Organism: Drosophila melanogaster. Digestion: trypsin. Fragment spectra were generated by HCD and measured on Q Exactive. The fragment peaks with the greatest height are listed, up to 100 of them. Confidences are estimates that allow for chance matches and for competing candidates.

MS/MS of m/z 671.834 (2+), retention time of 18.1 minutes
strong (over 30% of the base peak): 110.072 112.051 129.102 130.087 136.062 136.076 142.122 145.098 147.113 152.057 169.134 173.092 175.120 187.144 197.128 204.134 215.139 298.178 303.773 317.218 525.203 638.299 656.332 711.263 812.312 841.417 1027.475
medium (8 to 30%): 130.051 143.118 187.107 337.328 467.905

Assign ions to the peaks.
- y(1), 147.11
- y(2), 204.13
- y(3), 317.22
- y(6), 656.33
- y(8), 841.42
- y(10), 1027.48
- b(2), 215.14
- y(1)-H2O, 129.10
- y(1)-NH3, 130.09
- y(2)-NH3, 187.11
- b(2)-H2O, 197.13
- b(3)-H2O, 298.18
- a(2), 187.14
- internal TA-CO, 145.10
- internal TA, 173.09
- imm. H, 110.07

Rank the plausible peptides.
LTTADGQSHDLGK
Assignment confidence: 0.99
Other contenders: none close